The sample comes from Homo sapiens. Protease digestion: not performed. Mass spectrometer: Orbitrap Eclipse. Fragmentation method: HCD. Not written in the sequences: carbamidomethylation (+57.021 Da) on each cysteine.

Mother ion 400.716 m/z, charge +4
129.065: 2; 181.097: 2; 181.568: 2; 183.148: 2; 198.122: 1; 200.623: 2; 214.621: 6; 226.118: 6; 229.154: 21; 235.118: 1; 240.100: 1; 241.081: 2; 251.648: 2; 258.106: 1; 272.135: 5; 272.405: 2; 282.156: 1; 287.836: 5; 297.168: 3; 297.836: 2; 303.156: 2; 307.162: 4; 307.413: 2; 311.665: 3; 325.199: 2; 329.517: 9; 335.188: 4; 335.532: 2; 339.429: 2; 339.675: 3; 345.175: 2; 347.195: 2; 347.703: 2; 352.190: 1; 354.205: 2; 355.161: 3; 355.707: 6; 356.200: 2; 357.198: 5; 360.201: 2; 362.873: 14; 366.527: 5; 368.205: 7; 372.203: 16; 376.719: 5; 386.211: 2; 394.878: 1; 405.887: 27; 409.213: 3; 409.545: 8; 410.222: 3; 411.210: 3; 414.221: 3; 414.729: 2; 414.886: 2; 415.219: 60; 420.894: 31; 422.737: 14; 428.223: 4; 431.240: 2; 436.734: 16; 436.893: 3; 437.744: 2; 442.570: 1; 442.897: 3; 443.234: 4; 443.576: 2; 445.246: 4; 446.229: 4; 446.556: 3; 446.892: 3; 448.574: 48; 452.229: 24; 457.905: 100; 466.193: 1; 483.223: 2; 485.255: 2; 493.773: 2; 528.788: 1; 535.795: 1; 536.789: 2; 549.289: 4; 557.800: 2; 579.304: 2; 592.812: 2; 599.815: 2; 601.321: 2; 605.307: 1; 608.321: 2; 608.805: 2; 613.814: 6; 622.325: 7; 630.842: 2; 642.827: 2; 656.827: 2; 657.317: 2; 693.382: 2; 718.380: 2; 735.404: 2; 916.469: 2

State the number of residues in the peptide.
The peptide has 13 residues.

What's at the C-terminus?
L/I, that is, leucine or isoleucine.

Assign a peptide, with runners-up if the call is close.
RDRPARHPQEQPL
ID confidence: near certain

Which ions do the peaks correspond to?
* 198.12 = int(PQ-CO)
* 214.62 = b3++
* 226.12 = int(PQ)
* 229.15 = y2
* 235.12 = int(HP)
* 258.11 = int(QE)
* 272.14 = b2
* 297.17 = b7+++
* 325.20 = int(RPA)
* 329.52 = b8+++
* 355.16 = int(PQE)
* 368.21 = b6-NH3++
* 372.20 = b9+++
* 376.72 = b6++
* 410.22 = b3-H2O
* 411.21 = b3-NH3
* 415.22 = b10+++
* 436.73 = b7-NH3++
* 443.58 = y11+++
* 445.25 = b7++
* 457.91 = b11+++
* 485.26 = b8-NH3++
* 493.77 = b8++
* 549.29 = b9-NH3++
* 557.80 = b9++
* 579.30 = b5-NH3
* 613.81 = b10-NH3++
* 622.33 = b10++
* 735.40 = b6-NH3

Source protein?
Proline-rich protein 4 (PRR4, Q16378), residues 121 to 133.

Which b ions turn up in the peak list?
b2, b3, b6, b7, b8, b9, b10 and b11.